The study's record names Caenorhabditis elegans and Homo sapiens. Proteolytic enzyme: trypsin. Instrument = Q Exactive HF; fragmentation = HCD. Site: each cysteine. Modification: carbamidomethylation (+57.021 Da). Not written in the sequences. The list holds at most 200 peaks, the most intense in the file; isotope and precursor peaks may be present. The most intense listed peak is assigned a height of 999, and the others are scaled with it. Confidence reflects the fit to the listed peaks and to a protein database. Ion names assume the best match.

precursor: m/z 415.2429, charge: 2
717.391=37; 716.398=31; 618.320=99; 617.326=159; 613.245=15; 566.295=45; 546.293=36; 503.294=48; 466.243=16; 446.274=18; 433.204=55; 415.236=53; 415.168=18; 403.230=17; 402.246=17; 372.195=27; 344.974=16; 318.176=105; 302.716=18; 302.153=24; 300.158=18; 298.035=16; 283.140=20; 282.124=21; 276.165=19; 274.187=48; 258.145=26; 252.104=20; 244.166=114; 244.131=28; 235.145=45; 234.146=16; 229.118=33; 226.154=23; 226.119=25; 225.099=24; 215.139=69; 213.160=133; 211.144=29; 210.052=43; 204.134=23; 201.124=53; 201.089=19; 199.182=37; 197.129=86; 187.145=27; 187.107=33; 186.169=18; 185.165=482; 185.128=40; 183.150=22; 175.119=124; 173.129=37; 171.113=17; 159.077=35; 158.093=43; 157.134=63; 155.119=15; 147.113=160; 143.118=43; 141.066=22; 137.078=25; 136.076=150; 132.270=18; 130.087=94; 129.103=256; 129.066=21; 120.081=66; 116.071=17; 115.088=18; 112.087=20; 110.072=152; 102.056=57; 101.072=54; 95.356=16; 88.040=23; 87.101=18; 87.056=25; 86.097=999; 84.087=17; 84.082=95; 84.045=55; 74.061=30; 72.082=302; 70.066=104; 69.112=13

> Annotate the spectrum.
147.113 [y1 +K], 318.176 [y3 +GN], 433.204 [y4 +D], 546.293 [y5 +L], 617.326 [y6 +A], 716.398 [y7 +V], 213.160 [b2 +LV], 129.103 [y1-18], 130.087 [y1-17], 244.131 [y2-17], 300.158 [y6-18(2+)], 185.165 [a2], 143.118 [VA-28 internal], 157.134 [AL-28 internal], 171.113 [VA internal], 185.128 [AL internal], 201.124 [LD-28 internal], 229.118 [LD internal], 72.082 [imm. V], 84.082 [imm. K-17], 86.097 [imm. L/I], 87.056 [imm. N], 88.040 [imm. D], 87.101 [imm. L/I M+1], 186.169 [a2 M+1]

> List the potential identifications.
LVALDGNK - 99%

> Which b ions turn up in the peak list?
b2.

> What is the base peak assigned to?
m/z: 86.097 | Ion: imm. L/I | Description: the immonium ion of leucine or isoleucine

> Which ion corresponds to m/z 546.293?
The ion observed at m/z 546.293 is y5. It represents the last 5 residues (LDGNK), charge 1+.

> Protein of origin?
C2 domain-containing protein (esyt-2, A0A679L8R0, Caenorhabditis elegans), residues 719 to 726.